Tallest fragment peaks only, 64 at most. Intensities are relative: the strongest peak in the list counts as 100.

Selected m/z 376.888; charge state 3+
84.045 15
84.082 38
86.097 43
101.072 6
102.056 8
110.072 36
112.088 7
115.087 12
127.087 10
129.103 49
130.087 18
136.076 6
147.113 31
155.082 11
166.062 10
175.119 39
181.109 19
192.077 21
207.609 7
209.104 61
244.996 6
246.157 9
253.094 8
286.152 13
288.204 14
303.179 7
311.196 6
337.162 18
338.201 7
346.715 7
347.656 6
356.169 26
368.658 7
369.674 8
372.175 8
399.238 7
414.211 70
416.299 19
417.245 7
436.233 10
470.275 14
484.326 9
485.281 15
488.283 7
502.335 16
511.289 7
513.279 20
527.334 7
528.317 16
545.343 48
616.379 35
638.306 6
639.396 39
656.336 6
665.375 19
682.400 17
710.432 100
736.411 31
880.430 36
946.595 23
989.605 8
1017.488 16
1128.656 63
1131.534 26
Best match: REQVAELRK (very strong)
PTMs: none
Chemical formula: C47H85N17O15
Cleavages seen: 6 of 8
Protein match: Pyruvate-flavodoxin oxidoreductase (nifJ, A0A7H8UJY2)
Residues whose order the peaks leave open: R1-E2, L7-R8
Peak assignments:
- 84.045: imm(E-H2O)
- 84.082: imm(K-NH3)
- 86.097: imm(L/I)
- 101.072: imm(Q)
- 102.056: imm(E)
- 112.088: imm(R-NH3)
- 129.103: y_1-H2O
- 130.087: y_1-NH3
- 147.113: y_1
- 207.609: b_3^2
- 286.152: b_2
- 399.238: int(ELR)
- 414.211: b_3
- 416.299: y_3
- 470.275: int(AELR)
- 485.281: a_4
- 513.279: b_4
- 527.334: y_4-H2O
- 528.317: y_4-NH3
- 545.343: y_4
- 616.379: y_5
- 1128.656: precursor

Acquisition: Material from Enterobacter cloacae was analysed. Recorded for this sample: strain: ATCC 23355; material: cell lysate; extract: streptavidin enrichment of click-labelled proteins. Digestion of the proteins employed trypsin. Acquisition instrument: Q Exactive Plus. Charge deconvolution was applied to those fragments whose charge was readable.